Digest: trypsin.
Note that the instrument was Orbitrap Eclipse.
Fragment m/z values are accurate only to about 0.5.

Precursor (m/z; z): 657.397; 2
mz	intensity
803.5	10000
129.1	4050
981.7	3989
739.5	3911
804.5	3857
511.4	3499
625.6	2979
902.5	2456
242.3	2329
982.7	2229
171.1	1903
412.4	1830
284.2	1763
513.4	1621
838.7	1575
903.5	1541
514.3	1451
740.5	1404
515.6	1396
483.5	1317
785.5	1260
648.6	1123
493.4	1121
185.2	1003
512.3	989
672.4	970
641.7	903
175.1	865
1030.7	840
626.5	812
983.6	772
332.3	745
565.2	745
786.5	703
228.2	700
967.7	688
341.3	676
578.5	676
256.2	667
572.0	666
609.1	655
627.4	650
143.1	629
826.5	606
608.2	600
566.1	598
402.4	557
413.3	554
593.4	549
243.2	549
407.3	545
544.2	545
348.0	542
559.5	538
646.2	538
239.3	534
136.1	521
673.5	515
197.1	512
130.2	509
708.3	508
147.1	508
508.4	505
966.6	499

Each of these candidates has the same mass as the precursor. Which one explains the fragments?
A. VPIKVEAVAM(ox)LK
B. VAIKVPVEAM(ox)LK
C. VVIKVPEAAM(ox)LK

Best fit: B
b and y ion matches: 6 for A, 13 for B and 3 for C.

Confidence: confident, 99%
Fragment assignments: [(803.5, "y7"), (129.1, "y1-H2O"), (804.5, "y7 M+1"), (511.4, "b5"), (902.5, "y8"), (242.3, "y2-H2O"), (171.1, "b2"), (412.4, "b4"), (284.2, "b3"), (903.5, "y8 M+1"), (785.5, "y7-H2O"), (648.6, "precursor-H2O 2+"), (493.4, "b5-H2O"), (512.3, "b5 M+1"), (1030.7, "y9"), (256.2, "a3"), (402.4, "y7 2+"), (413.3, "b4 M+1"), (407.3, "y3"), (147.1, "y1")]